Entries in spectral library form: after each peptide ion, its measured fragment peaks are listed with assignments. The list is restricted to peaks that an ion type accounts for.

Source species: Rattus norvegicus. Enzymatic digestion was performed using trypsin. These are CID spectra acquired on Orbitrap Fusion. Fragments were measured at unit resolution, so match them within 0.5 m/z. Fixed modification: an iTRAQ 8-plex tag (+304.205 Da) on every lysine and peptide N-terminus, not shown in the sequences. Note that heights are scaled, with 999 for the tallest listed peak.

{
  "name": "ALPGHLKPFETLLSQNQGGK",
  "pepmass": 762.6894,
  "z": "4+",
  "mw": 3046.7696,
  "mz": [451.3,508.3,565.4,566.4,676.4,693.5,705.2,785.8,828.9,957.2,1013.6,1057.2,1121.2],
  "y": [266,247,999,246,454,286,440,376,762,178,267,158,195],
  "ion": ["y1","y2","y3","y3 isotope","b13+++ or y4-NH3","y4","b14+++","b9++ or b16+++","b17+++","b12++","b13++","b14++","b15++"]
}
Conf.: confident, 99%

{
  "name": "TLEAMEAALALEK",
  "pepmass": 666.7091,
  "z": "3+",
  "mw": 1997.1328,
  "mz": [451.4,452.3,490.3,561.3,580.4,581.4,617.8,648.3,653.4,675.5,693.5,694.4,709.9,746.5,764.5,774.4,877.6,1121.6,1122.6,1234.7,1235.6,1305.7,1306.7],
  "y": [618,92,35,419,697,140,489,105,999,35,482,122,450,42,245,196,55,91,39,69,31,39,30],
  "ion": ["y1","y1 isotope","b6++","b8++","y2","y2 isotope","b9++","b3","b10++","y3-H2O","y3","y3 isotope","b11++","y4-H2O","y4","b12++","y5","b8","b8 isotope","b9","b9 isotope","b10","b10 isotope"]
}
Conf.: confident, 99%

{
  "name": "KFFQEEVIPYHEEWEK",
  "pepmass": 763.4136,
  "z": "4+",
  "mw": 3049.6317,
  "mz": [451.4,580.4,815.5,864.1,895.5,896.5,945.5,1024.5,1025.6],
  "y": [600,566,999,160,444,195,524,462,235],
  "ion": ["y1","y2","b8++","b9++","y4","y4 isotope","b10++","y5","y5 isotope"]
}
Conf.: confident, 99%

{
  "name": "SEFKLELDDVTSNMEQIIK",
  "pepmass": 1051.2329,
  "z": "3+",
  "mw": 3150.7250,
  "mz": [451.4,564.5,672.0,677.6,786.0,788.5,805.6,843.5,893.0,934.6,943.6,1065.8,1109.6,1174.2,1179.7,1238.2,1266.8,1267.6,1294.7,1351.2,1367.7,1368.8,1466.9,1581.9],
  "y": [649,525,283,241,526,179,250,999,591,592,255,241,211,489,189,452,325,208,713,540,405,240,416,252],
  "ion": ["y1","y2","b6++","y3","b8++","y4-NH3","y4","b9++","b10++","y5","b11++","y6","b14++","b15++","y7","b16++","y8","y8 isotope","b17++","b18++","y9","y9 isotope","y10","y11"]
}
Conf.: confident, 99%